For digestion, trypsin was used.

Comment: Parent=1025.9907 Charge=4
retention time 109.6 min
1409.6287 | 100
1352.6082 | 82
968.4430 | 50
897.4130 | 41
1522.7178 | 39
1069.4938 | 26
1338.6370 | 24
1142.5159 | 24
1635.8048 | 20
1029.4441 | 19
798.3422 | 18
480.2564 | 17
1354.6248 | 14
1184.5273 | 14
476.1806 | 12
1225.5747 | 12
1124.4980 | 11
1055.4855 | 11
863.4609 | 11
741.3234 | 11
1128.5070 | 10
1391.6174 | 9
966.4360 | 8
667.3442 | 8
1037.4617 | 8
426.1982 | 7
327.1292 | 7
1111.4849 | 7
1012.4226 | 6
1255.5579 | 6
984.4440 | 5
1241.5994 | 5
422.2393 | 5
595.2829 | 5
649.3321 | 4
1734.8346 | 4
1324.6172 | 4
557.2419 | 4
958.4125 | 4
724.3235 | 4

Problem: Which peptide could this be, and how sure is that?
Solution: MQTDPPAGVSASPVPDNVMTWNAVIIGPADTPFEDGTFR
Confidence in the match: 99%
Alternative assignments: -

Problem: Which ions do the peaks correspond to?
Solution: 1409.6287 y13; 1352.6082 y12; 968.4430 y8; 897.4130 b9; 1522.7178 y14; 1069.4938 y9; 1338.6370 b14; 1142.5159 b12; 1635.8048 y15; 798.3422 b8; 480.2564 y4; 1184.5273 y10; 476.1806 b4; 1124.4980 b12-H2O; 1055.4855 b11; 741.3234 b7; 1391.6174 y13-H2O; 966.4360 b10-H2O; 1037.4617 b11-H2O; 426.1982 int(VPDN); 327.1292 int(PDN); 1255.5579 y11; 984.4440 b10; 422.2393 int(PPAGV); 595.2829 y5; 1324.6172 y24-H2O^2; 557.2419 int(PDNVM); 724.3235 y6

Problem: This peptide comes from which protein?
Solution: Ubiquitin-conjugating enzyme E2 2 (SMACR_04780, A0A8S9A3P0), residues 16 to 54.

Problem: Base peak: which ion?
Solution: m/z 1409.6287 is assigned as y13, that is, the last 13 residues (GPADTPFEDGTFR), charge 1+.